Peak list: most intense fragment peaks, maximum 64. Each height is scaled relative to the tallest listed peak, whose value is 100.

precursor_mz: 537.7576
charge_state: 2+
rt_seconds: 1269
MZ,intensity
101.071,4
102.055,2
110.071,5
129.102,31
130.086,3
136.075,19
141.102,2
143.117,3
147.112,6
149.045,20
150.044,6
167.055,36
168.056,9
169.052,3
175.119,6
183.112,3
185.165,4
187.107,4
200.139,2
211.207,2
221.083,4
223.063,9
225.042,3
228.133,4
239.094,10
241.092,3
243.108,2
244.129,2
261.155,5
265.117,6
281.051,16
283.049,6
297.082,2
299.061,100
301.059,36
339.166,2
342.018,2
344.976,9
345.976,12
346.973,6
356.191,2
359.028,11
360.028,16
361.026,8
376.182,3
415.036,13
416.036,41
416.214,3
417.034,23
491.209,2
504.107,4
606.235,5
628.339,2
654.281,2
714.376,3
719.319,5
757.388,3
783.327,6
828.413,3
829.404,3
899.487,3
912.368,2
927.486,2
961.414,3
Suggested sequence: INQLN[Deamidated]DDNK 0.90
Modifications: deamidation on N5
Molecular formula: C43H71N13O19
Calculated mass: 1073.4989 Da
Mass error: +1.6 ppm
Share of listed intensity explained: 14%
Backbone bonds with an ion: 8 of 8
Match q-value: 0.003
Precursor neutral mass: 1073.501 Da
Assigned peaks:
101.071  imm(Q)
129.102  y(1)-H2O+
130.086  y(1)-NH3+
147.112  y(1)+
200.139  a(2)+
228.133  b(2)+
244.129  y(2)-NH3+
261.155  y(2)+
339.166  b(3)-NH3+
356.191  b(3)+
376.182  y(3)+
491.209  y(4)+
606.235  y(5)+
719.319  y(6)+
961.414  y(8)+

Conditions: Proteolysis: trypsin. The mass spectrometer was Q Exactive HF.